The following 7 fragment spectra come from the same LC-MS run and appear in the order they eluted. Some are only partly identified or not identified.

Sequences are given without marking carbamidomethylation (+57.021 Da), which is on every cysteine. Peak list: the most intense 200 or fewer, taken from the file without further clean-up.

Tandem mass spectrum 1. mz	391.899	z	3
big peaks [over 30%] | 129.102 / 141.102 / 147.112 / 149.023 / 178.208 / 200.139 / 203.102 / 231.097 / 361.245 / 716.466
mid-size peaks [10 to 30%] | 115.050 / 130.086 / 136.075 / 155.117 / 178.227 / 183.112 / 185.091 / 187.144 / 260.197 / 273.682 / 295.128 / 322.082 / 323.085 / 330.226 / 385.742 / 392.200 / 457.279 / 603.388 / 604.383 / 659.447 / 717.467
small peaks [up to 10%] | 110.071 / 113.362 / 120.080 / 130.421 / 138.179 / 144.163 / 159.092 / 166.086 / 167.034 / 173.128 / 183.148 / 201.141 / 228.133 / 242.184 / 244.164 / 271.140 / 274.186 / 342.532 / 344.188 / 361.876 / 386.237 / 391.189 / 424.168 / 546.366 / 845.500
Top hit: NITELK(+114.04)TLK
Probability: 0.99
Other contenders: none
Molecular formula: C51H92N14O17
Bond coverage: 7 of 8
Protein: Replication factor C subunit 5 (RFC5, P40937)
Ions assigned: 147.11 = y1 | 260.20 = y2 | 361.25 = y3 | 603.39 = y4 | 716.47 = y5 | 845.50 = y6 | 228.13 = b2 | 129.10 = y1-18 | 130.09 = y1-17 | 242.18 = y2-18 | 200.14 = a2 | 457.28 = int LK(+114.04)T | 201.14 = a2 13C | 717.47 = y5 13C

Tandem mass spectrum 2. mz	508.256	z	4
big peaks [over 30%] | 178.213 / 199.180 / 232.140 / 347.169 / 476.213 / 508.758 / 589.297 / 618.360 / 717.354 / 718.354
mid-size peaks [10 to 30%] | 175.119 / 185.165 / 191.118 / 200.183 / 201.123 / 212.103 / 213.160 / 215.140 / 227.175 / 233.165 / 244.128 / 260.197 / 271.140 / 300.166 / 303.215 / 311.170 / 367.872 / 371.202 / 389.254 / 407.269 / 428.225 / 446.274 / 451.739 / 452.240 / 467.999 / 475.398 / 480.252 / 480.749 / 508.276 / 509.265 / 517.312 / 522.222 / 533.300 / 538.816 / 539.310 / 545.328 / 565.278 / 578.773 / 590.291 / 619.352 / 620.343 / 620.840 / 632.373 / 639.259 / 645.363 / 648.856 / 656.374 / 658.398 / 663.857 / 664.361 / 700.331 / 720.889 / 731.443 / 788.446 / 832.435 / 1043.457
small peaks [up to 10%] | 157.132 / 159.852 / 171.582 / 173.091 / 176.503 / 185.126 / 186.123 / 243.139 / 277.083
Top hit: M(+15.99)EAK(+114.04)NSYVRDDAIFIK
Probability: 0.90
Other contenders: none
Molecular formula: C88H140N24O29S
Bond coverage: 7 of 15
Protein: TNF receptor-associated factor 2 (TRAF2, Q12933)
Ions assigned: 260.20 = y2 | 407.27 = y3 | 538.82 = y9^2 | 620.34 = y10^2 | 663.86 = y11^2 | 720.89 = y12^2 | 277.08 = b2 | 389.25 = y3-18 | 620.84 = y10^2 13C | 664.36 = y11^2 13C

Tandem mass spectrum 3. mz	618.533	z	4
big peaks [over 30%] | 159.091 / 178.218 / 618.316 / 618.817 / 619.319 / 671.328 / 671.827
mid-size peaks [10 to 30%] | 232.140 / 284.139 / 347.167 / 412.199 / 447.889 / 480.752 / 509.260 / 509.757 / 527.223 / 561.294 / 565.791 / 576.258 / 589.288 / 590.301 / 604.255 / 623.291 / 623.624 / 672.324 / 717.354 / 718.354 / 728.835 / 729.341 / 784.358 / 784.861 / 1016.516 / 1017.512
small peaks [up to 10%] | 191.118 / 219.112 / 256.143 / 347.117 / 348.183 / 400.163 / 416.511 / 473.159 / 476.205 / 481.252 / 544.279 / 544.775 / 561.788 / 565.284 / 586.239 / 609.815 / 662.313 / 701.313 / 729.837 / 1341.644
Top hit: WCGSIPWQDPDSK(+114.04)EHSVSNK
Probability: 0.80
Other contenders: WCGSIPWQDPDSKEHSVSNK(+114.04), probability 0.10
Protein: Transcription termination factor 2 (TTF2, Q9UNY4)
Ions assigned under the best match: 348.18 = y3 | 565.28 = y9^2 | 1341.64 = y11 | 671.33 = y11^2 | 447.89 = y11^3 | 728.84 = y12^2 | 623.29 = y15^3 | 347.12 = b2 | 604.26 = b5 | 701.31 = b6 | 662.31 = y11-18^2 | 784.36 = y13-17^2 | 473.16 = b4-18 | 586.24 = b5-18 | 576.26 = a5 | 412.20 = int PWQ | 527.22 = int PWQD | 159.09 = imm. W | 565.79 = y9^2 13C | 623.62 = y15^3 13C | 671.83 = y11^2 13C | 672.32 = y11^2 13C2 | 729.34 = y12^2 13C | 729.84 = y12^2 13C2 | 784.86 = y13-17^2 13C

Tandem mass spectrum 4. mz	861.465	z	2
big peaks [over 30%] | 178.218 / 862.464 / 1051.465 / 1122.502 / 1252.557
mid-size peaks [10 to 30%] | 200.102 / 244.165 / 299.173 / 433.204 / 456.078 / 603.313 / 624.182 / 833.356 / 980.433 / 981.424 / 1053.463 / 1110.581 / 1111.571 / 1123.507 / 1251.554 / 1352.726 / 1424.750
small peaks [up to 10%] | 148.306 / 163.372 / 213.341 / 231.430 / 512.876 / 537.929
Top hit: AQVAK(+114.04)ESVLQFYPK
Probability: 0.90
Other contenders: none
Molecular formula: C79H124N20O23
Bond coverage: 5 of 13
Protein: SUMO-activating enzyme subunit 2 (UBA2, Q9UBT2)
Ions assigned: 244.17 = y2 | 1110.58 = y9 | 1352.73 = y10 | 200.10 = b2 | 299.17 = b3

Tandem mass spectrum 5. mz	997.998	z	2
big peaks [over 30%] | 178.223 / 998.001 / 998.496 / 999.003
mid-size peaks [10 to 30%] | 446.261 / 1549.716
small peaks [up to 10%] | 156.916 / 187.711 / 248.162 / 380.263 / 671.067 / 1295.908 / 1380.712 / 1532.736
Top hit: KDEK(+114.04)TDTLEDLFPTTK
Probability: 0.40
Other contenders: K(+114.04)DEKTDTLEDLFPTTK, probability 0.20
Ions assigned under the best match: 248.16 = y2 | 446.26 = y4 | 1380.71 = y12 | 1549.72 = b12 | 1532.74 = b12-17 | 998.00 = parent^2 | 998.50 = parent^2 13C | 999.00 = parent^2 13C2

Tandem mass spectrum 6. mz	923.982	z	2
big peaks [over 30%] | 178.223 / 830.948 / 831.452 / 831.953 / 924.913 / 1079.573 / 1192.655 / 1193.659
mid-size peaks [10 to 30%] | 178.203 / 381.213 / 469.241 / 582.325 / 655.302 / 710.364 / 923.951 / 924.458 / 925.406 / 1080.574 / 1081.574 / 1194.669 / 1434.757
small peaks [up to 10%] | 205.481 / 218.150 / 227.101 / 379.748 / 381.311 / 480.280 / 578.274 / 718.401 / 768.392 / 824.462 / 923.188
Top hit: GEPEK(+114.04)LGQALTEVYAK
Probability: 0.90
Other contenders: none
Molecular formula: C81H131N21O28
Bond coverage: 7 of 15
Protein: Vigilin (HDLBP, Q00341)
Ions assigned: 218.15 = y2 | 381.21 = y3 | 480.28 = y4 | 710.36 = y6 | 1079.57 = y10 | 1192.66 = y11 | 830.95 = y14^2 | 655.30 = b5 | 768.39 = b6 | 227.10 = int EP | 469.24 = int PEK(+114.04) | 582.33 = int PEK(+114.04)L | 831.45 = y14^2 13C | 831.95 = y14^2 13C2 | 1080.57 = y10 13C | 1081.57 = y10 13C2 | 1193.66 = y11 13C | 1194.67 = y11 13C2

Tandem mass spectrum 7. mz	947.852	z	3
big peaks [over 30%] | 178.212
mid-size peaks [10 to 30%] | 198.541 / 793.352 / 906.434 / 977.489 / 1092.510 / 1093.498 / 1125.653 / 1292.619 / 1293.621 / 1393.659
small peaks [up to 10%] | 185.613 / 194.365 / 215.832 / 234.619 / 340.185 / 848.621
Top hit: LLK(+114.04)FPEIVAPLLTSIDAISLECER
Probability: 0.90
Other contenders: none
Molecular formula: C128H213N31O39S
Bond coverage: 7 of 23
Protein: Mevalonate kinase (MVK, Q03426)
Ions assigned: 793.35 = y6 | 906.43 = y7 | 977.49 = y8 | 1092.51 = y9 | 1292.62 = y11 | 1393.66 = y12 | 1125.65 = b9 | 340.19 = int PEI | 1293.62 = y11 13C

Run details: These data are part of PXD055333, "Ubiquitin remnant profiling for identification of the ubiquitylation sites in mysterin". The sample comes from Homo sapiens. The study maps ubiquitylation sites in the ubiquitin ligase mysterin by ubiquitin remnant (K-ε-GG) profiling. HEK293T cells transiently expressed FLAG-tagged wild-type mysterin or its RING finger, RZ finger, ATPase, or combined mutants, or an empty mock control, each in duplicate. Experimental condition: strain: HEK293T; material: cells; genotype: mysterin RING finger mutant (H4014N) overexpression; extract: K-ε-GG ubiquitin remnant peptide enrichment. The sample was digested using trypsin. Instrument used: Orbitrap Fusion Lumos. Fragmentation used: HCD.